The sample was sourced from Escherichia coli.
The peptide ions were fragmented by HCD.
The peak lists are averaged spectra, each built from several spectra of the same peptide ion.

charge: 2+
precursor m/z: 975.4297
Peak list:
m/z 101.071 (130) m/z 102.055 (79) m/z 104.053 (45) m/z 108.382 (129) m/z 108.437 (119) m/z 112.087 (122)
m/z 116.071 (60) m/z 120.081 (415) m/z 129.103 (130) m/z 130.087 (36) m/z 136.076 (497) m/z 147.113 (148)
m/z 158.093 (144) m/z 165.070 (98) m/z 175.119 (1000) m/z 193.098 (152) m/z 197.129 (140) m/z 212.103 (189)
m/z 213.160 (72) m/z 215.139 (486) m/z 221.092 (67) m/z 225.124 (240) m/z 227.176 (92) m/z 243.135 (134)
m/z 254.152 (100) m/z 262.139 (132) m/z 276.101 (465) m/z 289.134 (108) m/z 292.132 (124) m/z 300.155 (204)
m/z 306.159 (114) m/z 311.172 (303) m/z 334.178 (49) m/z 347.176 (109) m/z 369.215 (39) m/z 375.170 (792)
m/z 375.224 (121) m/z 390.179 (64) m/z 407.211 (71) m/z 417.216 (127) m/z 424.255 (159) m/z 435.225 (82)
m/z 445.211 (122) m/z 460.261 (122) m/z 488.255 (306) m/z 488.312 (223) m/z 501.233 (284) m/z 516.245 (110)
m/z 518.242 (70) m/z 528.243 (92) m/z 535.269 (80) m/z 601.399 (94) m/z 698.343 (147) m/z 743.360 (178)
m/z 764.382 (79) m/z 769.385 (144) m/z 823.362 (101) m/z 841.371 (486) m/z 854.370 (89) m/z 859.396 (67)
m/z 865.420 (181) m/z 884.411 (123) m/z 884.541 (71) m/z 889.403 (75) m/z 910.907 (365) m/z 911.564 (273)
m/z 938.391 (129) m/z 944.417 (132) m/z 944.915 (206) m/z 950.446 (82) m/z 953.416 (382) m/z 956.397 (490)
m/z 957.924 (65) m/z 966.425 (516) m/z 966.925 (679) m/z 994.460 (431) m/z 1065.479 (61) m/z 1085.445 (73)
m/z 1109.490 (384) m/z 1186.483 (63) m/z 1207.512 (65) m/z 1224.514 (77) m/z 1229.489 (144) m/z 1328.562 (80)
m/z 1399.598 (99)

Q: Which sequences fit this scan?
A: ELGYAAVDDETTQQTMR with a sodium ion in place of a proton (+21.982 Da); the site is not settled
Confidence in the match: confident, 98%

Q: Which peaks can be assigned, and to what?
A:
| m/z | ion |
|---|---|
| 101.071 | imm Q |
| 102.055 | imm E |
| 104.053 | imm M |
| 112.087 | imm R-NH3 |
| 136.076 | imm Y |
| 158.093 | y1-NH3 |
| 175.119 | y1 |
| 289.134 | y2-NH3 |
| 292.132 | internal GYA |
| 306.159 | y2 |
| 334.178 | internal LGY |
| 390.179 | y3-NH3 |
| 407.211 | y3 |
| 518.242 | y4-NH3 |
| 535.269 | y4 |
| 764.382 | y6 |
| 823.362 | b8-H2O |
| 841.371 | b8 |
| 865.420 | y7 |
| 938.391 | b9-H2O |
| 956.397 | b9 |
| 966.425 | parent-H2O 2+ |
| 966.925 | parent-NH3 2+ |
| 994.460 | y8 |
| 1085.445 | b10 |
| 1109.490 | y9 |
| 1186.483 | b11 |
| 1224.514 | y10 |

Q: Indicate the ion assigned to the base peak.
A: m/z 175.119 is due to y1, that is, the last residue (R), charge 1+.

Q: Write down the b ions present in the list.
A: b8, b9, b10 and b11.